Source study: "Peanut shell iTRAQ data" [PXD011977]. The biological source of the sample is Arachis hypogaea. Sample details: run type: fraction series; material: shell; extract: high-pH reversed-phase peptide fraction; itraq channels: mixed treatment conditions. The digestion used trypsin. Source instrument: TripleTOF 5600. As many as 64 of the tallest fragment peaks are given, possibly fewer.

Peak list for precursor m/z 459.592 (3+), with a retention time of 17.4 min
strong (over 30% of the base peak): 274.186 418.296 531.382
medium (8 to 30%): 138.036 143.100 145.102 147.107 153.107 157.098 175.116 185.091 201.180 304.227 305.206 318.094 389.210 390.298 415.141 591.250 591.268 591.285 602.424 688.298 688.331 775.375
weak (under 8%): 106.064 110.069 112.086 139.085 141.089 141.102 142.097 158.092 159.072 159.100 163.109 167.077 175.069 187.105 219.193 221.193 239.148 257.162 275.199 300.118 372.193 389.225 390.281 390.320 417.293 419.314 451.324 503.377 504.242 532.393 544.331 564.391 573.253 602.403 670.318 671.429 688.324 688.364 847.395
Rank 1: (itraq8)-LLASPSDDVR, probability 0.99
Mods: an iTRAQ 8-plex tag on the N-terminus
Intensity explained: 57%
Bonds covered: 9 of 9
Observed mass: 1375.754 Da
What each peak is:
418.30 b1
274.19 y2
531.38 b2
175.12 y1
602.42 b3
390.30 a1
157.10 SP-CO internal
318.09 SDD internal
389.21 y3
591.27 y5
185.09 SP internal
504.24 y4
257.16 y2-NH3
158.09 y1-NH3
688.32 y6
670.32 y6-H2O
503.38 a2
671.43 b4-H2O
112.09 immonium R-NH3
573.25 y5-H2O
300.12 PSD internal
372.19 y3-NH3